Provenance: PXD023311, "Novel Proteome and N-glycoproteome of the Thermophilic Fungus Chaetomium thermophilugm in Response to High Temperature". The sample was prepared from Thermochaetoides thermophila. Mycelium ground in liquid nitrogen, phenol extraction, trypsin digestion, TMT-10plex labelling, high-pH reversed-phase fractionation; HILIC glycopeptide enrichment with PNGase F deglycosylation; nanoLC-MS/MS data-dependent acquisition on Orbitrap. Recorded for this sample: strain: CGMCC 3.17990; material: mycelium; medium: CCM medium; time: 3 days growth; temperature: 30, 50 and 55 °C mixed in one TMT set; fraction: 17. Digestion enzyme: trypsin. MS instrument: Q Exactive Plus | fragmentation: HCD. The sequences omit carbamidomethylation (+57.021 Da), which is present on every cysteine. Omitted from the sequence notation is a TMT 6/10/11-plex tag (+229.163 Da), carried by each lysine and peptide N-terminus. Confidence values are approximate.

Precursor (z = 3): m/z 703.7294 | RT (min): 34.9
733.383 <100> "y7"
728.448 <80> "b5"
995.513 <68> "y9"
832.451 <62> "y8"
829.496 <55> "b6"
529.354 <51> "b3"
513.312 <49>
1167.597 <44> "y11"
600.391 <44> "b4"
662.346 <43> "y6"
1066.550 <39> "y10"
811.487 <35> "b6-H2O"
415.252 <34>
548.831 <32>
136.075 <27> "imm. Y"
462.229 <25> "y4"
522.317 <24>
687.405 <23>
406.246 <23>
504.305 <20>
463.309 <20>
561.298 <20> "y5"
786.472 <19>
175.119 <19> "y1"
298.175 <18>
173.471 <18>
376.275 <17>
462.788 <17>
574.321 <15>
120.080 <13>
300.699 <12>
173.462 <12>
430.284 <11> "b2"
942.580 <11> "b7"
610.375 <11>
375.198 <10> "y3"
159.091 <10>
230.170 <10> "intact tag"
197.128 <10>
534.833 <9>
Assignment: SLVAQTLTAYVATVSAER (confidence 99%)
Mods: only the fixed ones | Formula: C90[13C]4H158N23[15N]O30 | Matched intensity: 65% | Bonds covered: 15 of 17 | From protein: LAA1-like C-terminal TPR repeats domain-containing protein (CTHT_0027080, G0S6W2) | Protein's organism: Chaetomium thermophilum